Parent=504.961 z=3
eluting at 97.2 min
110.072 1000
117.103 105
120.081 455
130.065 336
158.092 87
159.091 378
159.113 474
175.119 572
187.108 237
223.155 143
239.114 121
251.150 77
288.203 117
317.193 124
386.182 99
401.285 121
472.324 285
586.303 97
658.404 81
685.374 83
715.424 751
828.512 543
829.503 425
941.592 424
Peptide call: VSFTHLIGWALIR
Confidence in the match: very high, 99%
Other contenders: none
Elemental formula: C73H113N19O16
Calculated monoisotopic mass: 1511.8613 Da
Explained intensity: 85%
Bonds covered: 9 of 12
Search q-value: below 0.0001
Neutral mass: 1511.861 Da
Labelled peaks: {"Imm-H": 110.07, "y6": 715.42, "y1": 175.12, "y7": 828.51, "a2": 159.11, "Imm-F": 120.08, "y8": 941.59, "Imm-W": 159.09, "y4": 472.32, "b2": 187.11, "internal-HL-CO": 223.16, "internal-TH": 239.11, "y3": 401.29, "y2": 288.20, "internal-FTH": 386.18, "y1-NH3": 158.09, "b6": 685.37, "y5": 658.40, "internal-HL": 251.15}

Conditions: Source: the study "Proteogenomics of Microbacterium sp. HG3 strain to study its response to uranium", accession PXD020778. The sample was prepared from Microbacterium sp. Recorded for this sample: strain: HG3. Proteolysis was carried out with trypsin. Which instrument? Q Exactive HF.